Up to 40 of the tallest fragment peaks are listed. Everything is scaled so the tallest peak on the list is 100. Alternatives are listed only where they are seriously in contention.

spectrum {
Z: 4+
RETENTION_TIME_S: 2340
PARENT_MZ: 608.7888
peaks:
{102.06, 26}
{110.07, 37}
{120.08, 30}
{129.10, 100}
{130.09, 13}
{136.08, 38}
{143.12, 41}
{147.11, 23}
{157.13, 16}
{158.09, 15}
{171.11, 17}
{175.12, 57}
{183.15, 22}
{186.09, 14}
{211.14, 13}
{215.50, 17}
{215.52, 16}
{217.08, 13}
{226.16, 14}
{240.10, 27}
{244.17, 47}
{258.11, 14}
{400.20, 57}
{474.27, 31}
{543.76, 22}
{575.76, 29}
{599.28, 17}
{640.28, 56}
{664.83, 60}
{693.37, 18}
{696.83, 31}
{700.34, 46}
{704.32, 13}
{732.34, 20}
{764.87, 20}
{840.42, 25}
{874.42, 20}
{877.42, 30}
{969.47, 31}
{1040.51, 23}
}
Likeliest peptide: YVHPLTEEAIEEM(+15.99)ERDGLER
Probability correct: 90%
Next best: none found
Calculated monoisotopic mass: 2431.1326 Da; Bonds covered: 8 of 19; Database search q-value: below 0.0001; Protein: Ferrochelatase, mitochondrial (FECH, P22830); Location: 165-184; Species: Homo sapiens; Measured neutral mass: 2431.126 Da; Order not shown by the fragments: Y1-H3, P4-E7, E12-D16, G17-E19
Matched peaks:
| m/z | ion |
|---|---|
| 175.12 | y1 |
| 474.27 | y4 |
| 575.76 | y9(2+) |
| 640.28 | y10(2+) |
| 696.83 | y11(2+) |
| 732.34 | y12(2+) |
| 400.20 | b3 |
| 840.42 | b7 |
| 969.47 | b8 |
| 1040.51 | b9 |
| 158.09 | y1-NH3 |
| 543.76 | y9-CH4SO(2+) |
| 664.83 | y11-CH4SO(2+) |
| 700.34 | y12-CH4SO(2+) |
| 693.37 | b6-H2O |
| 143.12 | int(GL-CO) |
| 171.11 | int(GL) |
| 183.15 | int(PL-CO) |
| 211.14 | int(PL) |
| 102.06 | imm. E |
| 110.07 | imm. H |
| 136.08 | imm. Y |

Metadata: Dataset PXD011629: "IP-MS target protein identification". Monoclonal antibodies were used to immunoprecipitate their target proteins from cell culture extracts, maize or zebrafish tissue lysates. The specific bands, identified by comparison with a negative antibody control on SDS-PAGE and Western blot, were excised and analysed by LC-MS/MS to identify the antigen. Experimental condition: material: SDS-PAGE gel band of immunoprecipitate; treatment: immunoprecipitation with monoclonal antibody; extract: antibody pull-down, in-gel digest. The sample was digested using trypsin. Fragmentation technique: HCD.